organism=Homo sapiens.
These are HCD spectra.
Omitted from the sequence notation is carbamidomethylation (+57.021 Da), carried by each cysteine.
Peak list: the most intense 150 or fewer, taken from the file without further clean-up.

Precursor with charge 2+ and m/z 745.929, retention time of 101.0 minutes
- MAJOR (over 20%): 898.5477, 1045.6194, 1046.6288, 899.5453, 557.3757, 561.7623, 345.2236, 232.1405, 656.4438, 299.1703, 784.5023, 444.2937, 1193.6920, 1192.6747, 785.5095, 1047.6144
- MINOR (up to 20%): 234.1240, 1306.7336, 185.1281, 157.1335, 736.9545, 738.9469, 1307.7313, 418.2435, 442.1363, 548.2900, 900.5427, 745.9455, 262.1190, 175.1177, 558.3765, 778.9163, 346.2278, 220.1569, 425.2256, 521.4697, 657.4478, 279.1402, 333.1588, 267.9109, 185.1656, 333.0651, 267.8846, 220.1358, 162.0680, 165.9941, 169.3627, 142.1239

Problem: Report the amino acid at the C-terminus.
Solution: That is arginine (R).

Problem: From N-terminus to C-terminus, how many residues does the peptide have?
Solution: A total of 13 residues.

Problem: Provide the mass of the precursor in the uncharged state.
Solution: Computed: 1489.843 Da. Method: (m/z − 1.00728) × 2.

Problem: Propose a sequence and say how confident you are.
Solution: {"IANFFNQVLVLGR": "99%"}

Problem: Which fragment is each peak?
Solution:
898.5477 y8
1045.6194 y9
1046.6288 y9+i
899.5453 y8+i
557.3757 y5
345.2236 y3
232.1405 y2
656.4438 y6
299.1703 b3
784.5023 y7
444.2937 y4
1192.6747 y10
785.5095 y7+i
234.1240 internal NF-CO
1306.7336 y11
185.1281 b2
157.1335 a2
1307.7313 y11+i
900.5427 y8+2i
262.1190 internal NF
175.1177 y1
558.3765 y5+i
346.2278 y3+i
657.4478 y6+i

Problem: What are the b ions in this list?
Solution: b2 and b3.

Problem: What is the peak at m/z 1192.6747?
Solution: m/z 1192.6747 corresponds to y10, i.e. the last 10 residues (FFNQVLVLGR), charge 1+.

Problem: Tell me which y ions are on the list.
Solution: y1, y2, y3, y4, y5, y6, y7, y8, y9, y10 and y11.

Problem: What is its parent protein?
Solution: Sister chromatid cohesion protein PDS5 homolog A (PDS5A, Q29RF7), residues 243 to 255.